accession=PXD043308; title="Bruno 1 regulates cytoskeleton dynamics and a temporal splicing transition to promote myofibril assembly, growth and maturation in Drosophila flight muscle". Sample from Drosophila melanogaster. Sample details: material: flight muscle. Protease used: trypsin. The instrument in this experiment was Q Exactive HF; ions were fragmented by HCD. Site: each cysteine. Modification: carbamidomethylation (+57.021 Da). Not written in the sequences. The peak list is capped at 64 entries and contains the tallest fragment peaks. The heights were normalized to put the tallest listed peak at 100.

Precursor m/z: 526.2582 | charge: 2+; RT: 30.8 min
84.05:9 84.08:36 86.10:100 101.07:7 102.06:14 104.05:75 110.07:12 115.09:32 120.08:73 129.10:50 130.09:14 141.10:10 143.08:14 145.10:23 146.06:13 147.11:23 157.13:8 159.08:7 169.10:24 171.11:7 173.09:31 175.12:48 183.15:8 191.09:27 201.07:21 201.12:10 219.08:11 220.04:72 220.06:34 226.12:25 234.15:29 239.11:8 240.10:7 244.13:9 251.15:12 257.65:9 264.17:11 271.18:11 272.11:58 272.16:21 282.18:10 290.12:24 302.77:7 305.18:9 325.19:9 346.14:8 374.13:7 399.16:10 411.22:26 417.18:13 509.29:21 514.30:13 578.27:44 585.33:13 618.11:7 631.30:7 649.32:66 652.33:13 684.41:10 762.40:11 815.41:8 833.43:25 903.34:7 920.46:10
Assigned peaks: 147.11 = y1 +K, 234.15 = y2 +S, 305.18 = y3 +A, 578.27 = y6 +GTD, 649.32 = y7 +A, 762.40 = y8 +L, 833.43 = y9 +A, 920.46 = y10 +S, 219.08 = b2 +MS, 290.12 = b3 +A, 129.10 = y1-H2O, 130.09 = y1-NH3, 631.30 = y7-H2O, 815.41 = y9-H2O, 201.07 = b2-H2O, 272.11 = b3-H2O, 191.09 = a2, 159.08 = int SA, 272.16 = int SAL, 84.08 = imm(K-NH3), 86.10 = imm(L/I), 104.05 = imm(M)
First choice: MSALAGTDASK (firm)
PTMs: none; Molecular formula: C42H74N12O17S; Error: +0.3 ppm; Matched intensity: 49%; Backbone bonds with an ion: 8 of 10; Precursor neutral mass: 1050.502 Da